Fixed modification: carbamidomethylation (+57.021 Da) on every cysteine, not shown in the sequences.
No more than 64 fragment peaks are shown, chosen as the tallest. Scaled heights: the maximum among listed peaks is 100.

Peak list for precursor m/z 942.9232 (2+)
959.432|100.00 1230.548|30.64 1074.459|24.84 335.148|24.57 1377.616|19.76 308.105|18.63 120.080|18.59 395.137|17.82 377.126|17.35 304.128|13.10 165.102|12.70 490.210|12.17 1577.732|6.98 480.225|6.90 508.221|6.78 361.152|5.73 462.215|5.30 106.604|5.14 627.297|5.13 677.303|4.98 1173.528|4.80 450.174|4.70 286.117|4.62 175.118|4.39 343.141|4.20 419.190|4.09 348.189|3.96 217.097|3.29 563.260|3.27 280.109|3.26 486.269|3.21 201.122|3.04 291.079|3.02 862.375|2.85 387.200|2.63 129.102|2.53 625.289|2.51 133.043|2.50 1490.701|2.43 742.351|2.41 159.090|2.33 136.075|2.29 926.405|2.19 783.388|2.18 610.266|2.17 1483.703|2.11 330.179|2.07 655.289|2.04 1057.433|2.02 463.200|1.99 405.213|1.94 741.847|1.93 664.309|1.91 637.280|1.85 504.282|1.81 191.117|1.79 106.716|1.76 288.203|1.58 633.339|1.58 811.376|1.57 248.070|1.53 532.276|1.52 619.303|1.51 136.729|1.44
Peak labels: Imm-F (120.08), Imm-C(cam) (133.04), y1 (175.12), internal-SL (201.12), internal-CS (248.07), a2 (280.11), b2 (308.11), internal-SLF-18 (330.18), y2 (335.15), internal-CSL-18 (343.14), internal-SLF (348.19), internal-CSL (361.15), b3-18 (377.13), b3 (395.14), internal-SLFG (405.21), internal-FGVD (419.19), y3 (450.17), y8(2+) (480.23), b4-18 (490.21), b4 (508.22), y4 (563.26), internal-PGQNLD (625.29), a5 (627.30), b5-18 (637.28), b5 (655.29), y5 (677.30), a7 (783.39), b7 (811.38), y7 (862.38), b8 (926.41), y8 (959.43), y9-17 (1057.43), y9 (1074.46), y10 (1173.53), y11 (1230.55), y12 (1377.62), y13 (1490.70), y14 (1577.73)
Proposed peptide: FCSLFGVDPGQNLDCR (near certain)
Molecular formula: C80H121N23O26S2; Theoretical neutral mass: 1883.8295 Da; Mass error: +1.3 ppm; Measured neutral mass: 1883.832 Da; Order not fixed by the main ion series: F1-C2, G10-Q11

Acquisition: Taxon: Marchantia polymorpha. Conditions of this sample: run type: fraction series; material: thallus with rhizoids; pooled conditions: Tak-1, Tak-2, Mpfer-1, Mpmri-1; extract: strong cation exchange fractionation; fraction: SCX fraction 8. Enzyme: trypsin. The measurements used Q Exactive Plus as the mass spectrometer and HCD for fragmentation.